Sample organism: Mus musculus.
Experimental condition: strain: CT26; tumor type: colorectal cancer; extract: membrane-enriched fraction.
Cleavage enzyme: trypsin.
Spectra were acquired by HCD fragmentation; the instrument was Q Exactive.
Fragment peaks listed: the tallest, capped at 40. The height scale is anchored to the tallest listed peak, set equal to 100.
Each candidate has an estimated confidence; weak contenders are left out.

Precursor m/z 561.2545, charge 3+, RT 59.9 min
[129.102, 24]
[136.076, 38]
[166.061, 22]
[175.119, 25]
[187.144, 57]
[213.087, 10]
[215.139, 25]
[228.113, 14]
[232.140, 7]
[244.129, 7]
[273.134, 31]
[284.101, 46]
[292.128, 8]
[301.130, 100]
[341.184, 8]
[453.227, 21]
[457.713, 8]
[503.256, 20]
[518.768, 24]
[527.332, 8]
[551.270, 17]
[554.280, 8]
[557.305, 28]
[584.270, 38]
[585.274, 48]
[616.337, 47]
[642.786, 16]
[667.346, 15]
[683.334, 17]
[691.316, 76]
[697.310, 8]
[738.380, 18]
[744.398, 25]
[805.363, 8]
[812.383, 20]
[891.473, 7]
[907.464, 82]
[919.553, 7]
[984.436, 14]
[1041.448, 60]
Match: YHPDKGGDEVMFMR (prob. 99%)
Precursor error: +1.7 ppm | Explained intensity: 50% | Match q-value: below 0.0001 | From protein: Translocation protein SEC63 homolog (Sec63, Q8VHE0) | Protein's organism: Mus musculus | Measured neutral mass: 1680.742 Da
What each peak is: 136.076 Y immonium, 175.119 y1, 213.087 internal PD, 244.129 internal DK, 273.134 a2, 301.130 b2, 341.184 internal PDK, 453.227 y3, 584.270 y4, 585.274 y10 2+, 642.786 y11 2+, 683.334 y5, 691.316 y12 2+, 812.383 y6, 984.436 y8, 1041.448 y9